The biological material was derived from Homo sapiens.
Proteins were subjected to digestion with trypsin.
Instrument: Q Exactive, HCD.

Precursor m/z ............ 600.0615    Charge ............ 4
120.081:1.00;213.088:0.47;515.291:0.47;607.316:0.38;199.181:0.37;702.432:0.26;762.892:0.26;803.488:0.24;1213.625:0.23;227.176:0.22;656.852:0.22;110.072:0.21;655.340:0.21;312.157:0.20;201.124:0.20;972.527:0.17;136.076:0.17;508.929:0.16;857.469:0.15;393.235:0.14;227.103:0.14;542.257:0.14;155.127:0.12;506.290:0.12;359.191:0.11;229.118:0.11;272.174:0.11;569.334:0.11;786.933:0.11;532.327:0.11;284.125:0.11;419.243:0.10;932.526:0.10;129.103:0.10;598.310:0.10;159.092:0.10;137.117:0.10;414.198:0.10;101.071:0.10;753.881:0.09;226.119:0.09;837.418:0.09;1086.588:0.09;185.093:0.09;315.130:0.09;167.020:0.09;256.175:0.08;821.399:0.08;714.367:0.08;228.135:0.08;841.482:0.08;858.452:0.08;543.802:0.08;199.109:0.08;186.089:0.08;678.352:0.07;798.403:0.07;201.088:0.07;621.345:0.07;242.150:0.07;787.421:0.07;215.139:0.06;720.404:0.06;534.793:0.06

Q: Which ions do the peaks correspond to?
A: 155.127: y1+ +K(+8.01) | 256.175: y2+ +T | 393.235: y3+ +H | 621.345: y5+ +ID | 720.404: y6+ +V | 857.469: y7+ +H | 1213.625: y10+ +PQM | 607.316: y10++ | 656.852: y11++ +V | 714.367: y12++ +D | 762.892: y13++ +P | 508.929: y13+++ | 798.403: y14++ +A | 186.089: b3+ +GGA | 315.130: b4+ +E | 414.198: b5+ +V | 542.257: b6+ +Q | 655.340: b7+ +I | 137.117: y1-H2O+ | 598.310: y10-H2O++ | 753.881: y13-H2O++ | 185.093: internal PD-CO | 201.088: internal AE | 201.124: internal EV-CO | 213.088: internal PD | 226.119: internal PQ | 228.135: internal VQ | 229.118: internal EV | 242.150: internal QI | 284.125: internal APD | 312.157: internal PDV | 101.071: imm Q | 110.072: imm H | 120.081: imm F

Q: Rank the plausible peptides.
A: GGAEVQIFAPDVPQMHVIDHTK(+8.01)
Estimated confidence: confident, 99%

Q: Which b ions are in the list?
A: b3, b4, b5, b6 and b7.

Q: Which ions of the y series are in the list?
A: y1, y2, y3, y5, y6, y7, y10, y11, y12, y13 and y14.

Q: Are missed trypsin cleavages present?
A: None.

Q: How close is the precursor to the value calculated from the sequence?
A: +5.4 ppm, based on a calculated m/z of 600.0582.